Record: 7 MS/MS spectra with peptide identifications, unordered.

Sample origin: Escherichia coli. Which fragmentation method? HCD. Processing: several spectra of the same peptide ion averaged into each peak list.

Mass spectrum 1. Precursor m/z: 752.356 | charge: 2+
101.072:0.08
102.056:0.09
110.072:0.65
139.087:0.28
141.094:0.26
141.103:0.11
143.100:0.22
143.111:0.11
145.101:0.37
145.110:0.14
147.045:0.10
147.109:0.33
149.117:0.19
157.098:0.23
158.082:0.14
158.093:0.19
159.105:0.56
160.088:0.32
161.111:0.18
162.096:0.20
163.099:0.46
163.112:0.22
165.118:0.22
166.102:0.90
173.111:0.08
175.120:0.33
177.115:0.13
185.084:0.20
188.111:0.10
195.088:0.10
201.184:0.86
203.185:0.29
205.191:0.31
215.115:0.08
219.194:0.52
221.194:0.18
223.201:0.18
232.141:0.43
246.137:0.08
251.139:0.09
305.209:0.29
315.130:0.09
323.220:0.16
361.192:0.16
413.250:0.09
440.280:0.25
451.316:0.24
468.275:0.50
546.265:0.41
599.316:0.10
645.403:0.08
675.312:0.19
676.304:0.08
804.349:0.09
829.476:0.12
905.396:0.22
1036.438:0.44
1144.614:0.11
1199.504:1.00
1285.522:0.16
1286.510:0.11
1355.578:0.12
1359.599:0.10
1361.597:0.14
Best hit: (+304.21)-YMTEEGQEGR (secure)
Mods: an iTRAQ 8-plex tag on the N-terminus
Matched intensity: 25%
Protein: 1,4-dihydroxy-2-naphthoyl-CoA synthase (menB, P0ABU0)
Identified fragments:
175.120 → y1
232.141 → y2
546.265 → y5
675.312 → y6
804.349 → y7
905.396 → y8
1036.438 → y9
468.275 → b1
599.316 → b2
158.093 → y1-NH3
215.115 → y2-NH3
440.280 → a1
315.130 → int(EGQ)
101.072 → Q immonium
102.056 → E immonium
305.209 → intact tag
676.304 → y6 13C

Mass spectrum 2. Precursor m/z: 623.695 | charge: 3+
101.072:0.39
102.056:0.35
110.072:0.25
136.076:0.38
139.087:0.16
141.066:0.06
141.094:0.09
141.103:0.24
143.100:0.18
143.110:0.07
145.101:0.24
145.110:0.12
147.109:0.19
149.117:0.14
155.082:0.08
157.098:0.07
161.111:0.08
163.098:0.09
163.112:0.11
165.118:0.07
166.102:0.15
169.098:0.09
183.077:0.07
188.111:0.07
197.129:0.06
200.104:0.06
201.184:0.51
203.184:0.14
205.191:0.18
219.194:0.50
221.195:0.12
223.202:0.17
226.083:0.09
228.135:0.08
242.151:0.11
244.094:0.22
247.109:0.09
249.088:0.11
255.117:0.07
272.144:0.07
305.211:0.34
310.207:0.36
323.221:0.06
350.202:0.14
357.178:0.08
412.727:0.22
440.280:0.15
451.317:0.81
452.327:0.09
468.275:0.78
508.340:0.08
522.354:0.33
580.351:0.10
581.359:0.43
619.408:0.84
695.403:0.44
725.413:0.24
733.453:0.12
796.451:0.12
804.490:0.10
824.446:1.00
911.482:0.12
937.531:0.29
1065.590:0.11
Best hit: (+304.21)-YINELQANPAK(+304.21) (secure)
Mods: an iTRAQ 8-plex tag on the N-terminus and an iTRAQ 8-plex tag on K11
Matched intensity: 61%
Protein: Transketolase 2 (tktB, P33570)
Identified fragments:
451.317 → y1
522.354 → y2
619.408 → y3
310.207 → y3(2+)
733.453 → y4
804.490 → y5
468.275 → b1
581.359 → b2
695.403 → b3
824.446 → b4
937.531 → b5
1065.590 → b6
440.280 → a1
796.451 → a4
141.103 → int(PA-CO)
169.098 → int(PA)
200.104 → int(QA)
226.083 → int(NE-H2O)
228.135 → int(IN)
242.151 → int(LQ)
244.094 → int(NE)
357.178 → int(INE)
101.072 → Q immonium
102.056 → E immonium
136.076 → Y immonium
305.211 → intact tag
452.327 → y1 13C

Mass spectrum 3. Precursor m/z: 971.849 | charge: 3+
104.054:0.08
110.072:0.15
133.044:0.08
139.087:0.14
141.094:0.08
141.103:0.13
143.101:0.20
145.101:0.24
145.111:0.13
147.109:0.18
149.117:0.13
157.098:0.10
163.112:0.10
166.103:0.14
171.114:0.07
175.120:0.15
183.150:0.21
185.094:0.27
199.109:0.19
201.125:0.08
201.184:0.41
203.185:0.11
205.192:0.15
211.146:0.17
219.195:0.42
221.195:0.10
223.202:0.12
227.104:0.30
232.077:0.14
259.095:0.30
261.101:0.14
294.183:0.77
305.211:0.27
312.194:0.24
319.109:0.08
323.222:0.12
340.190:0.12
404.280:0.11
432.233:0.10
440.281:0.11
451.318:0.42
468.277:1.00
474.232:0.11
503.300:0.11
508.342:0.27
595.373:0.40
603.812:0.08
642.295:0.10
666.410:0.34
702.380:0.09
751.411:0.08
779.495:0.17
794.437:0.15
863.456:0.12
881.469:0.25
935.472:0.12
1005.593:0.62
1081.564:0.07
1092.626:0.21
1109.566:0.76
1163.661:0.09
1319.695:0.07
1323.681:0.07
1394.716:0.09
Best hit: (+304.21)-YPTQSPMPLTVAC(+57.02)ASPELASGK(+304.21) (secure)
Mods: an iTRAQ 8-plex tag on the N-terminus, carbamidomethylation on C13 and an iTRAQ 8-plex tag on K22
Matched intensity: 67%
Protein: Ribonuclease E (rne, P21513)
Identified fragments:
451.318 → y1
508.342 → y2
595.373 → y3
666.410 → y4
779.495 → y5
1005.593 → y7
503.300 → y7(2+)
1092.626 → y8
1163.661 → y9
1323.681 → y10
1394.716 → y11
468.277 → b1
794.437 → b4
881.469 → b5
1109.566 → b7
1319.695 → b9
863.456 → b5-H2O
440.281 → a1
1081.564 → a7
157.098 → int(SP-CO)
171.114 → int(VA)
183.150 → int(PL-CO)
185.094 → int(SP)
199.109 → int(PT)
201.125 → int(TV)
211.146 → int(PL)
227.104 → int(PE)
232.077 → int(AC(+57.02))
294.183 → int(PLT-H2O)
312.194 → int(PLT)
319.109 → int(C(+57.02)AS)
340.190 → int(PEL)
642.295 → int(PTQSPM)
104.054 → M immonium
133.044 → C(cam) immonium
305.211 → intact tag

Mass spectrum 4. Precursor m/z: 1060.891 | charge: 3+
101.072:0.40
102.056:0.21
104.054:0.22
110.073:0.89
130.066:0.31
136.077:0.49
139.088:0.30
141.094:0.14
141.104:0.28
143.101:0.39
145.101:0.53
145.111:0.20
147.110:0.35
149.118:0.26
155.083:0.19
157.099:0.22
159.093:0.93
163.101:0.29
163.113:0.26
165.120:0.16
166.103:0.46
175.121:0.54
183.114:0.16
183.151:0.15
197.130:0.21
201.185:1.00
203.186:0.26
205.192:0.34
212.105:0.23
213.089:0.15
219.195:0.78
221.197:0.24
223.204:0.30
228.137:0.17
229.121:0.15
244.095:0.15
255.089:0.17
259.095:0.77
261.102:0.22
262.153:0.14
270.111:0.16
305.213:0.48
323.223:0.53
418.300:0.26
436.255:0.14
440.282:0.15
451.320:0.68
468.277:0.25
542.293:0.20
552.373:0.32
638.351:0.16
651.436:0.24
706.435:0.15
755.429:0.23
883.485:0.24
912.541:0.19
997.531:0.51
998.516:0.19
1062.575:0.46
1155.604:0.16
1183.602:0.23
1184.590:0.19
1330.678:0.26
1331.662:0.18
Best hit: (+304.21)-YSTVQNWFPGDNNTGGILNFVTK(+304.21) (probable)
Mods: an iTRAQ 8-plex tag on the N-terminus and an iTRAQ 8-plex tag on K23
Matched intensity: 33%
Protein: Iron-sulfur cluster assembly protein SufB (sufB, P77522)
Identified fragments:
451.320 → y1
552.373 → y2
651.436 → y3
912.541 → y5
468.277 → b1
755.429 → b4
883.485 → b5
997.531 → b6
1183.602 → b7
1330.678 → b8
638.351 → b3-H2O
440.282 → a1
1155.604 → a7
228.137 → int(GGI)
270.111 → int(PGD)
101.072 → Q immonium
136.077 → Y immonium
159.093 → W immonium
305.213 → intact tag
1184.590 → b7 13C
1331.662 → b8 13C

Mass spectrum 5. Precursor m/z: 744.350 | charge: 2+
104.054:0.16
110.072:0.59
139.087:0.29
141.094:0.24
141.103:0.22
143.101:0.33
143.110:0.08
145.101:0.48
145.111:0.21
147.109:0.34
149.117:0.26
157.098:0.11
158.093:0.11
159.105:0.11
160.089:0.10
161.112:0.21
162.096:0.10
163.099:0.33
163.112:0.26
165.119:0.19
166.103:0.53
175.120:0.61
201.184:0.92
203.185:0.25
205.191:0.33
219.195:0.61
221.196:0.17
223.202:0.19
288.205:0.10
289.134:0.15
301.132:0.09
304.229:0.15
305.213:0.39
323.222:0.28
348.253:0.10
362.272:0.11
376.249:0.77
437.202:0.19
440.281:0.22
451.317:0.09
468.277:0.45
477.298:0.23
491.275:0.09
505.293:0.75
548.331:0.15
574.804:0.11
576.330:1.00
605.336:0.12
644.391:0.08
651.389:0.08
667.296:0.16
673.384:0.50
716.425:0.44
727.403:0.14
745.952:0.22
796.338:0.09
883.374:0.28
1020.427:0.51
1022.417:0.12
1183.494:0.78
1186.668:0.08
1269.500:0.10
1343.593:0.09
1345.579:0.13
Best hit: (+304.21)-YHSETEMMR (secure)
Mods: an iTRAQ 8-plex tag on the N-terminus
Matched intensity: 23%
Protein: Glycine dehydrogenase (decarboxylating) (gcvP, P33195)
Identified fragments:
175.120 → y1
437.202 → y3
667.296 → y5
796.338 → y6
883.374 → y7
1020.427 → y8
468.277 → b1
605.336 → b2
158.093 → y1-NH3
289.134 → y2-NH3
440.281 → a1
104.054 → M immonium
110.072 → H immonium
305.213 → intact tag

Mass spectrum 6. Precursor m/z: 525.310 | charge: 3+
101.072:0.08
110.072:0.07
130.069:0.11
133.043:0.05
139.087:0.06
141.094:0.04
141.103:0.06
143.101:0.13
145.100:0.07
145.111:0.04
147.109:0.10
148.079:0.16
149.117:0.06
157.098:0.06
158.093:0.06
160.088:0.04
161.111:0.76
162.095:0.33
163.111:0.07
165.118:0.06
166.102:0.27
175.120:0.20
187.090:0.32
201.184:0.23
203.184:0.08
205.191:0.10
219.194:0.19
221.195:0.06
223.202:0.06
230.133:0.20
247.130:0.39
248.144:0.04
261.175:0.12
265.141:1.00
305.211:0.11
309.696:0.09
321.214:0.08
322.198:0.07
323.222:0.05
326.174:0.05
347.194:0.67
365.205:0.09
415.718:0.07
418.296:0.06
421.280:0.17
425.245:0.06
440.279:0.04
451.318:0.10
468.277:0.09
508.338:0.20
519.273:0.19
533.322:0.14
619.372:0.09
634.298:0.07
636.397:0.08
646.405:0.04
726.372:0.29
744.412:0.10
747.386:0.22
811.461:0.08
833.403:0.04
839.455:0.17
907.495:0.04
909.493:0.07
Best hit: (+304.21)-YGSGGLVQGK(+304.21) (probable)
Mods: an iTRAQ 8-plex tag on the N-terminus and an iTRAQ 8-plex tag on K10
Matched intensity: 14%
Protein: NADPH:quinone oxidoreductase MdaB (mdaB, P0AEY5)
Identified fragments:
451.318 → y1
508.338 → y2
636.397 → y3
468.277 → b1
726.372 → b5
839.455 → b6
619.372 → y3-NH3
440.279 → a1
811.461 → a6
101.072 → Q immonium
305.211 → intact tag

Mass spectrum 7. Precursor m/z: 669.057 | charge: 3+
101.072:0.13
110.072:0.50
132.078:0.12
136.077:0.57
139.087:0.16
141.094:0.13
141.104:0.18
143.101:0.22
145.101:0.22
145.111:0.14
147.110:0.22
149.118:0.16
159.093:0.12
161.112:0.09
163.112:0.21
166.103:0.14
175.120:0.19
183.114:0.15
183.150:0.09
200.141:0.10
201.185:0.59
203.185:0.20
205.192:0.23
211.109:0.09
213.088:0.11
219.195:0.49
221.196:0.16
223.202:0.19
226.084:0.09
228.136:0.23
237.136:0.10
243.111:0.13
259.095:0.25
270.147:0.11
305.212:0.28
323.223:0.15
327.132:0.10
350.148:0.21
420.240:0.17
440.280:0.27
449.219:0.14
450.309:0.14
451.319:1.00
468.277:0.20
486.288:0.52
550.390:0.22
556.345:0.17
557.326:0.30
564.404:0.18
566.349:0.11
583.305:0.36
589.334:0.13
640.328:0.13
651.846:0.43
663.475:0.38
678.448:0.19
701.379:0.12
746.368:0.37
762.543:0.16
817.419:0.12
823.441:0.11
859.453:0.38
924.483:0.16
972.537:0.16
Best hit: (+304.21)-YN(+0.98)YLINQLNIK(+304.21) (secure)
Mods: an iTRAQ 8-plex tag on the N-terminus, deamidation on N2 and an iTRAQ 8-plex tag on K11
Matched intensity: 29%
Protein: Outer membrane protein TolC (tolC, P02930)
Identified fragments:
451.319 → y1
564.404 → y2
678.448 → y3
468.277 → b1
583.305 → b2
746.368 → b3
859.453 → b4
972.537 → b5
440.280 → a1
101.072 → Q immonium
136.077 → Y immonium
305.212 → intact tag